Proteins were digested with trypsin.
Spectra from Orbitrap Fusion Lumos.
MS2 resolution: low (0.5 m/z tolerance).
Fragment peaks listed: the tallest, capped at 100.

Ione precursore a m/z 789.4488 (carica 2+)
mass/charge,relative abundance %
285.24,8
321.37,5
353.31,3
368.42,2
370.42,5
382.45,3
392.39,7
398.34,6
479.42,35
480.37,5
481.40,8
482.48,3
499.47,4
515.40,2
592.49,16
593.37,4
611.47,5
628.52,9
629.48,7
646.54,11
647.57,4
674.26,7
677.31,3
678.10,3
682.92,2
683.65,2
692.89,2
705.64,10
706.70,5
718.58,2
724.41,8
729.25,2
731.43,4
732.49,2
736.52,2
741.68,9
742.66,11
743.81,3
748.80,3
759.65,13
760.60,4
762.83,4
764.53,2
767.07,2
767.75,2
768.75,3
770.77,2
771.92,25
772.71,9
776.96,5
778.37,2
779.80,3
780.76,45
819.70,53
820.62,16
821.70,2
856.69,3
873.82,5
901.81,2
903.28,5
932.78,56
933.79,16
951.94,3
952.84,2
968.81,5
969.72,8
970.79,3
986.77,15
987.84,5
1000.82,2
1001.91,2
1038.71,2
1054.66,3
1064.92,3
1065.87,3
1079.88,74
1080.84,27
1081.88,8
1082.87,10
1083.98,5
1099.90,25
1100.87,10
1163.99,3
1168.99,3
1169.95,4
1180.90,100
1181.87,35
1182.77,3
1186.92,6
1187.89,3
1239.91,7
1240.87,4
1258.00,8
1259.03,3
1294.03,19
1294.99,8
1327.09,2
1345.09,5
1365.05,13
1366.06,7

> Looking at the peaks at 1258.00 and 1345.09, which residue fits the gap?
Difference 87.09, in line with serine (S) (residue mass 87.03).

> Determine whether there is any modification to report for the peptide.
The answer is no.

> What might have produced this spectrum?
VNALTFINLISASSK
Estimated probability: 99%

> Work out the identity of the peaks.
y11 at 1180.90 | y10 at 1079.88 | y9 at 932.78 | y8 at 819.70 | prec-H2O++ at 780.76 | y5 at 479.42 | y11 iso1 at 1181.87 | y10 iso1 at 1080.84 | b10 at 1099.90 | y12 at 1294.03 | y6 at 592.49 | y8 iso1 at 820.62 | y9 iso1 at 933.79 | b9 at 986.77 | b7 at 759.65 | y13 at 1365.05 | b7-NH3 at 742.66 | b6 at 646.54 | b10-NH3 at 1082.87 | b10 iso1 at 1100.87 | y7 at 705.64 | b6-H2O at 628.52 | b7-H2O at 741.68 | b3 at 285.24 | y12 iso1 at 1294.99 | b5-H2O at 481.40 | b9-NH3 at 969.72 | b12 at 1258.00 | y4 at 392.39 | b12-H2O at 1239.91 | y13 iso1 at 1366.06 | b11 at 1186.92 | b9 iso1 at 987.84 | y5 iso1 at 480.37 | b9-H2O at 968.81 | b10-NH3 iso1 at 1083.98 | a4 at 370.42 | y7 iso1 at 706.70 | y3 at 321.37 | b13 at 1345.09 | b8 at 873.82 | b5 at 499.47 | b11-NH3 at 1169.95 | y6 iso1 at 593.37 | b7 iso1 at 760.60 | b11-H2O at 1168.99 | b11 iso1 at 1187.89 | b9-NH3 iso1 at 970.79 | b8-NH3 at 856.69 | b7-NH3 iso1 at 743.81 | b12 iso1 at 1259.03